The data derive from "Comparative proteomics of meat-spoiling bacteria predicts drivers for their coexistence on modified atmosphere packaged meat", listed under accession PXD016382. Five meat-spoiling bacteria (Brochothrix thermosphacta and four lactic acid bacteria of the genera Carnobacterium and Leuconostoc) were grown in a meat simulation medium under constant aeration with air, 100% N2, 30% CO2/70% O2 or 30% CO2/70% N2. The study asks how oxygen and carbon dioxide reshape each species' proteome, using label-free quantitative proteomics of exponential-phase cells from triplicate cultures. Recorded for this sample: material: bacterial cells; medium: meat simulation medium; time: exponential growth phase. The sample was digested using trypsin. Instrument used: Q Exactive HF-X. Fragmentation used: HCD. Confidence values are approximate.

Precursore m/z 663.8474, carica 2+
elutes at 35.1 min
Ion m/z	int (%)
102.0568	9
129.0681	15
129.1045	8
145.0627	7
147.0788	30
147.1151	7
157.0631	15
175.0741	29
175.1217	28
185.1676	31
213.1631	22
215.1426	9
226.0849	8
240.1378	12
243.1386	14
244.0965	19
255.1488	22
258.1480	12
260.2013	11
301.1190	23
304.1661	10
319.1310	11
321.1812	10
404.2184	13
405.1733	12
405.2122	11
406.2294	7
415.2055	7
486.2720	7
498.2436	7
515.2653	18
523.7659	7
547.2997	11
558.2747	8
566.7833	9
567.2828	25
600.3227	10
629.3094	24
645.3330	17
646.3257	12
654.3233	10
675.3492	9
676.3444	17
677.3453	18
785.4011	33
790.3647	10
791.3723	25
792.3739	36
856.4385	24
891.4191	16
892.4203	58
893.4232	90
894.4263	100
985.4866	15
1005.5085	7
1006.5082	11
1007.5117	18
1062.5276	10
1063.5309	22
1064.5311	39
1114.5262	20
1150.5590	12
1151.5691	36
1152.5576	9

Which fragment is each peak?
  102.06 imm. E
  175.12 y(1)
  185.17 a(2)
  213.16 b(2)
  304.17 y(2)
  515.27 y(4)
  629.31 y(5)
  785.40 y(7)
  856.44 y(8)
  985.49 y(9)
  1005.51 b(10)-H2O
  1006.51 b(10)-NH3
  1114.53 y(10)

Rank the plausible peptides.
1. VLEEAGVNPNT(fo)R - strong, 90%

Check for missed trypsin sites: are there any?
No.

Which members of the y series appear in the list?
y1, y2, y4, y5, y7, y8, y9 and y10.